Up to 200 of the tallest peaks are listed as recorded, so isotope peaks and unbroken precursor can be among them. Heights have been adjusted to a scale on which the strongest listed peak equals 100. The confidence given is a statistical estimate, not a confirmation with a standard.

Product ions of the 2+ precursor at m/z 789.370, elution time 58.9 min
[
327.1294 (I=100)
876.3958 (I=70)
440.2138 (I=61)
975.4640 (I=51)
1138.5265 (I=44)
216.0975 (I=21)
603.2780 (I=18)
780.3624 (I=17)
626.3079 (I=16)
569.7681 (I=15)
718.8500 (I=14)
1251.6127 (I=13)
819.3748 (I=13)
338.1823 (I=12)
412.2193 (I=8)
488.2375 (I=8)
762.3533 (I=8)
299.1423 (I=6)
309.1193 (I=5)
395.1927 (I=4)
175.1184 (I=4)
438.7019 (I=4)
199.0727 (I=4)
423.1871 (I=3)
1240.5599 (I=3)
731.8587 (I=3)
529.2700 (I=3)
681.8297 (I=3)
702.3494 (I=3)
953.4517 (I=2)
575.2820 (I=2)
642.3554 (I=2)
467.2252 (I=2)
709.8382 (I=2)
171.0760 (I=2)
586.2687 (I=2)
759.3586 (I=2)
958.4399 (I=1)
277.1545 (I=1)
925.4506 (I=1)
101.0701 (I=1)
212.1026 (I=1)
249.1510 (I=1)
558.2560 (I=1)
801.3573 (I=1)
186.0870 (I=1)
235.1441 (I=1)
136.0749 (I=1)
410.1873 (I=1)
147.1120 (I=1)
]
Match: [Delta:H(2)C(2)]-DGQLYVGGHGTEYR, 85%
Mods: an acetaldehyde adduct on the N-terminus
Monoisotopic mass: 1576.7270 Da
Matched intensity: 92%
Cleavages seen: 12 of 13
From protein: Apyrase-3 (apy-3, G4WZX9)
Protein positions: 159-172
Organism: Heligmosomoides polygyrus
Precursor neutral mass: 1576.725 Da
Residues whose order the peaks leave open: G10-T11
Interpreted peaks:
327.13: b3+
876.40: y8+
440.21: b4+
975.46: y9+
1138.53: y10+
603.28: b5+
780.36: p-H2O++
626.31: y11++
569.77: y10++
718.85: y13++
1251.61: y11+
819.37: y7+
338.18: y2+
412.22: a4+
488.24: y9++
762.35: y6+
309.12: b3-H2O+
175.12: y1+
438.70: y8++
199.07: b2+
423.19: b4-NH3+
1240.56: b12+
681.83: y12-NH3++
702.35: b6+
953.45: b9+
575.28: a5+
467.23: y3+
709.84: y13-H2O++
171.08: a2+
958.44: y9-NH3+
277.15: internal LY
925.45: a9+
101.07: immonium Q
801.36: y7-H2O+
186.09: internal GQ
136.07: immonium Y
410.19: y7++

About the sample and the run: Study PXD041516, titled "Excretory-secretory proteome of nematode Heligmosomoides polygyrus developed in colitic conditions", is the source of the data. Sample source (organism): Heligmosomoides polygyrus bakeri. Sample conditions: material: excretory-secretory products; time: L4 stage (6 days post infection). Proteins were proteolysed with trypsin. MS instrument: LTQ Orbitrap Elite.